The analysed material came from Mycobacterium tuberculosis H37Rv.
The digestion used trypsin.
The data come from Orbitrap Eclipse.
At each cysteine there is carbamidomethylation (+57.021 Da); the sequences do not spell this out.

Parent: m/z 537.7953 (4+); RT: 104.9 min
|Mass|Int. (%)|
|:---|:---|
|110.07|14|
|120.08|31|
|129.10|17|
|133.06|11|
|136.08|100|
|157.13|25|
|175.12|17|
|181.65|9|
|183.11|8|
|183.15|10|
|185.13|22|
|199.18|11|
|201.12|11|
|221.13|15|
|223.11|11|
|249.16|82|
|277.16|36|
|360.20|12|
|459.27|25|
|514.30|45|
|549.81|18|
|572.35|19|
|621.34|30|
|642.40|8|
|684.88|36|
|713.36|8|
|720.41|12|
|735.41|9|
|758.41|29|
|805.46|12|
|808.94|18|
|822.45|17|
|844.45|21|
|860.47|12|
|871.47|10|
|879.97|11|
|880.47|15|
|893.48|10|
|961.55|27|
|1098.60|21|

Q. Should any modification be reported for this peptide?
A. None to report.

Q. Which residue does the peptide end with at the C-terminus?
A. K, lysine.

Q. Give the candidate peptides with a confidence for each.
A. YLLAATFGNVHGVYKPGNVK
Confidence in the match: 0.99

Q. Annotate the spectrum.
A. Imm-Y (136.08) | a2 (249.16) | y5 (514.30) | b2 (277.16) | y13(2+) (684.88) | Imm-F (120.08) | y14(2+) (758.41) | y9 (961.55) | LA-28 internal (157.13) | LA internal (185.13) | y16(2+) (844.45) | y10 (1098.60) | y15(2+) (808.94) | y10(2+) (549.81) | y1-18 (129.10) | y17(2+)+i (880.47) | Imm-H (110.07) | y7 (805.46) | y17(2+) (879.97) | y17-17(2+) (871.47) | y6 (642.40)
Likely interfering peptide: HIVAAEVASYLVGQR, charge 3, m/z 538.30; its peaks: y1 (175.12) | y3 (360.20) | y4 (459.27) | y5 (572.35) | b6 (621.34) | b7 (720.41) | y7 (822.45)